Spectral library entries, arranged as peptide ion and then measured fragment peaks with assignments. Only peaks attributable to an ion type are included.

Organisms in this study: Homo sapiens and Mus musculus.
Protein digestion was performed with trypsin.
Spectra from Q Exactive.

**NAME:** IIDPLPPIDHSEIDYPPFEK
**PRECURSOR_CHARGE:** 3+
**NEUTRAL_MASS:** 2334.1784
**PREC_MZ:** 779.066
199.180 <66.7> = a2
227.175 <21.9> = b2
276.155 <3.7> = y2
326.170 <12.7> = int. IDP
342.202 <16.2> = b3
423.224 <16.1> = y3
439.255 <4.7> = b4
471.222 <4.9> = int. PPFE
520.278 <8.5> = y4
599.322 <5.0> = y5-H2O
617.329 <34.3> = y5
843.902 <9.8> = y14++
883.423 <9.1> = y15-H2O++
892.429 <100.0> = y15++
895.413 <4.1> = y7
948.971 <3.9> = y16++
949.468 <5.6> = y16++ 13C
997.498 <8.1> = y17++
1055.009 <12.4> = y18++
1361.632 <6.5> = y11
1686.797 <5.5> = y14
1783.840 <4.6> = y15
P(correct): 99%

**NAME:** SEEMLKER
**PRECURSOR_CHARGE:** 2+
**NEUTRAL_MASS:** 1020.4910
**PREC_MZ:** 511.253
84.045 <6.6> = imm E-H2O
84.081 <16.8> = imm K-NH3
86.097 <18.4> = imm L/I
102.055 <15.8> = imm E
104.053 <5.7> = imm M
112.087 <4.8> = imm R-NH3
158.092 <2.2> = y1-NH3
175.119 <40.3> = y1
189.087 <95.8> = a2
199.071 <6.0> = b2-H2O
217.082 <100.0> = b2
231.097 <2.6> = int. EE-CO
233.096 <3.5> = int. EM-CO
241.081 <2.7> = int. EE-H2O
242.185 <3.2> = int. LK
259.093 <4.8> = int. EE
261.090 <5.2> = int. EM
286.149 <1.7> = y2-H2O
304.161 <17.4> = y2
328.114 <5.2> = b3-H2O
338.694 <8.7> = y5++
346.124 <47.4> = b3
394.210 <40.0> = y6-H2O++
403.215 <29.4> = y6++
415.230 <2.8> = y3-NH3
432.256 <45.9> = y3
449.170 <2.2> = a4
458.731 <18.3> = y7-H2O++
467.737 <10.7> = y7++
477.164 <8.0> = b4
528.313 <1.6> = y4-NH3
545.341 <48.8> = y4
676.380 <53.6> = y5
787.408 <8.8> = y6-H2O
805.422 <73.3> = y6
P(correct): 99%